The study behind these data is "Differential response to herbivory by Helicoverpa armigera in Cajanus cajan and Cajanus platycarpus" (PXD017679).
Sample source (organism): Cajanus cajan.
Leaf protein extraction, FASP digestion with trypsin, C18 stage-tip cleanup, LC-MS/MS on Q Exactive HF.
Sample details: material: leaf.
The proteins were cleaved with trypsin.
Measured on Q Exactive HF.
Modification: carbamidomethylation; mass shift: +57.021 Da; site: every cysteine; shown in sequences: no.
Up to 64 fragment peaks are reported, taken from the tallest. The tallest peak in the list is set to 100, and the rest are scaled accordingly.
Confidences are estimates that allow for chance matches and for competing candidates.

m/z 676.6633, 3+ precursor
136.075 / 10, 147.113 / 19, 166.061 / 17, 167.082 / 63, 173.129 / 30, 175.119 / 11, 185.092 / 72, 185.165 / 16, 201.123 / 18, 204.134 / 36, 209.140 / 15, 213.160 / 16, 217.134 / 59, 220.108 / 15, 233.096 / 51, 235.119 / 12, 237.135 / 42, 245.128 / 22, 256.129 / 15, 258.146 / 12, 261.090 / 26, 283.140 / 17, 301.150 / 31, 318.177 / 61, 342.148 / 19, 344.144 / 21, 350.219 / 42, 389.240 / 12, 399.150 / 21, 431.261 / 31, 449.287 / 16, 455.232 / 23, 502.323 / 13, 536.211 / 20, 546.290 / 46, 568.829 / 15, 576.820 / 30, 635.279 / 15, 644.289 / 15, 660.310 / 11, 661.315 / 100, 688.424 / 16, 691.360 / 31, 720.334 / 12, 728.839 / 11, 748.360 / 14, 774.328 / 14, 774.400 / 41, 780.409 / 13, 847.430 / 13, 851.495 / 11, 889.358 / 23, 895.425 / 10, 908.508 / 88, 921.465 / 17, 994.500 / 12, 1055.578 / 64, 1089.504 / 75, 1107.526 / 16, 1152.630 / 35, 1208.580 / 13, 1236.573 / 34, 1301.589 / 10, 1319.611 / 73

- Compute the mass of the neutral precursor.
  Take the m/z, subtract 1.00728, multiply what remains by 3, and you get 2026.968 Da.

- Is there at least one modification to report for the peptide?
  None.

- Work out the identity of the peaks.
  y1	147.113
y2	204.134
y3	318.177
y4	431.261
y5	546.290
y6	661.315
y7	774.400
y12	1319.611
y12++	660.310
y13++	728.839
b2	261.090
y3-NH3	301.150
y6-NH3	644.289
b3-H2O	342.148
b4-H2O	455.232
b6-H2O	691.360
b10-H2O	1089.504
b11-H2O	1236.573
a2	233.096
VI-CO internal	185.165
VH-CO internal	209.140
VI internal	213.160
HP internal	235.119
VH internal	237.135
LDD internal	344.144
IVH internal	350.219
PDAD internal	399.150
VIVH internal	449.287

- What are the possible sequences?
    EMVIVHPDADFLDDINGK (99%)